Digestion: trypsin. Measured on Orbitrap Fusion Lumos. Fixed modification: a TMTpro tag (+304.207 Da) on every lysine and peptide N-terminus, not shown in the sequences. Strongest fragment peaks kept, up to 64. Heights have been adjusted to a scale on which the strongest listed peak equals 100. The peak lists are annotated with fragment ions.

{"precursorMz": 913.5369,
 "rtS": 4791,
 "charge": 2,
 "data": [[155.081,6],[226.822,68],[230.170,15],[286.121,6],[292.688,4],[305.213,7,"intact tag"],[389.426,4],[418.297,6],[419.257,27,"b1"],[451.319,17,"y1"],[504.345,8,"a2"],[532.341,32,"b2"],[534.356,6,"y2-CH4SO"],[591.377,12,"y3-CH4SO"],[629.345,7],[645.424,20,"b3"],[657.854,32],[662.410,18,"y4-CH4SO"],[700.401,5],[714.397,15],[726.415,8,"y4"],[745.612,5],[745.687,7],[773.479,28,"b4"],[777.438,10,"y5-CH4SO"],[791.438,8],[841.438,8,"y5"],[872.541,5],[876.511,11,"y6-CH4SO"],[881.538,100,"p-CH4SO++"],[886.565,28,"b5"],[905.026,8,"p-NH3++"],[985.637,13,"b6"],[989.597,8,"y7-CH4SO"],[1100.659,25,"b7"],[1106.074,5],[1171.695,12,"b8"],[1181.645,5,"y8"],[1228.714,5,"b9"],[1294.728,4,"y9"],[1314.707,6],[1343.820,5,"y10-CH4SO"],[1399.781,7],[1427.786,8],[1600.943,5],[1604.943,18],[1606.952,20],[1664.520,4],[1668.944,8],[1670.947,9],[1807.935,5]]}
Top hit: NIIQLVDAGM(ox)K - almost certain, 99%
Modifications: oxidation on M10 | Precursor error: -2.0 ppm | Intensity explained: 60% | Observed mass: 1825.059 Da